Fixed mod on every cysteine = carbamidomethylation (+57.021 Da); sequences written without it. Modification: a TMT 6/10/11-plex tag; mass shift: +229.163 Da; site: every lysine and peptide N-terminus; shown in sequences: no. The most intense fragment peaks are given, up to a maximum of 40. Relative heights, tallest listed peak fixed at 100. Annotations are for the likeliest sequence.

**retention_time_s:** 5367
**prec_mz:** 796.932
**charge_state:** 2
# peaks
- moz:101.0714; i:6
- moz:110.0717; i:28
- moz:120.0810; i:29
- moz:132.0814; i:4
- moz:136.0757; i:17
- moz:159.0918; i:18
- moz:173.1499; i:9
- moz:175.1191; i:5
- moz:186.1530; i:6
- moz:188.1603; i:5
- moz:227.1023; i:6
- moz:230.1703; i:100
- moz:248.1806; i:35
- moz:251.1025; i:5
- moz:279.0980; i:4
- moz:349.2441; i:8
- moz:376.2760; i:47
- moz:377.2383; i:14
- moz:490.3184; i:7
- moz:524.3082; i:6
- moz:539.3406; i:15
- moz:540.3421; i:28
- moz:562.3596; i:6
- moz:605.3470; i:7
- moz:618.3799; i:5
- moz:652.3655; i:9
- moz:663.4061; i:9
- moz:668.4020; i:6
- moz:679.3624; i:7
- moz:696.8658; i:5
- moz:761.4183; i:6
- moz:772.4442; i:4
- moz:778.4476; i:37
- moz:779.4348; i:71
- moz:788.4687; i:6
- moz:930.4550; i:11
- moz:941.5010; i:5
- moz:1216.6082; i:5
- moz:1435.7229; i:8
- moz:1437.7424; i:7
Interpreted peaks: 376.28: y1, 562.36: y2, 663.41: y3, 941.50: y5, 1216.61: y7, 377.24: b1, 524.31: b2, 652.37: b3, 930.46: b5, 349.24: a1, 101.07: Q immonium, 120.08: F immonium, 136.08: Y immonium, 159.09: W immonium, 230.17: tag ion
Best hit: FFQYDTWK 0.99
Molecular formula: C73[13C]8H111N13[15N]2O18
Calculated monoisotopic mass: 1591.8441 Da
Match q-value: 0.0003
Residues whose order the peaks leave open: Y4-D5

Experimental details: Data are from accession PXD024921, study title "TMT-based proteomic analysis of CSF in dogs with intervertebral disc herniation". Organism of origin: Canis lupus familiaris. Sample conditions: material: cerebrospinal fluid; multiplexed groups: intervertebral disc herniation and healthy control, with pooled internal standard. Cleaved with trypsin. The mass spectrometer was Q Exactive Plus.